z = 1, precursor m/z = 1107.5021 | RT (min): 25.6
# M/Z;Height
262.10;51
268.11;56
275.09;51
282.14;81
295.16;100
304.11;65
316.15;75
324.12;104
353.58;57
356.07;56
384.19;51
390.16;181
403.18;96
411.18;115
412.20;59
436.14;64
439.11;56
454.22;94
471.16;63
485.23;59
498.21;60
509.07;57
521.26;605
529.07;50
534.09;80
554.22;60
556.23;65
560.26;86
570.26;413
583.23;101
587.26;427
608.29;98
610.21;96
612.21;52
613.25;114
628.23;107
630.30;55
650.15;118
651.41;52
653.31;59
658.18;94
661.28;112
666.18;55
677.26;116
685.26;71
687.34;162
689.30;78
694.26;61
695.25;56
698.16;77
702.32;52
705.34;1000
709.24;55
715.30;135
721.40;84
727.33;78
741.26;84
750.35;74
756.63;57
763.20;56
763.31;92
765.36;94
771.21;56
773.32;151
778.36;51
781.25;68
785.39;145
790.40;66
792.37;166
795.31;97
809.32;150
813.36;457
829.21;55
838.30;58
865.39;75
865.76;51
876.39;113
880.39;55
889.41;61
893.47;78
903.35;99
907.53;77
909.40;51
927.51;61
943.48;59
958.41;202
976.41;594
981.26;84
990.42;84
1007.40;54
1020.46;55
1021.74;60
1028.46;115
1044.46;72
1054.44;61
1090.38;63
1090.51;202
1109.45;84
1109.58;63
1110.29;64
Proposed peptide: VTDSPSPEYL
Assignment confidence: 99%
Theoretical neutral mass: 1106.5132 Da
Intensity explained: 37%
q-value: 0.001
From protein: Neuronal PAS domain-containing protein 2 (NPAS2, Q99743)
Position in protein: 151-160
Protein's organism: Homo sapiens
Precursor neutral mass: 1106.495 Da
Order not fixed by the main ion series: V1-D3, P7-E8
Ions assigned: y2 at 295.16 | y4 at 521.26 | y5 at 608.29 | y6 at 705.34 | y7 at 792.37 | b3 at 316.15 | b4 at 403.18 | b6 at 587.26 | b8 at 813.36 | b9 at 976.41 | b9-H2O at 958.41 | TDS internal at 304.11 | PEY internal at 390.16 | PSPE internal at 411.18

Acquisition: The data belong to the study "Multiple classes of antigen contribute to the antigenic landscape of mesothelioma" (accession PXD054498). Organism(s): Homo sapiens. Experimental condition: material: pleural effusion cells; clinical group: epithelioid malignant pleural mesothelioma; extract: HLA class I peptides (W6/32 immunoprecipitation). Data were acquired on peptides that had not been treated with a protease. What were the spectra measured on? Bruker Daltonics timsTOF series.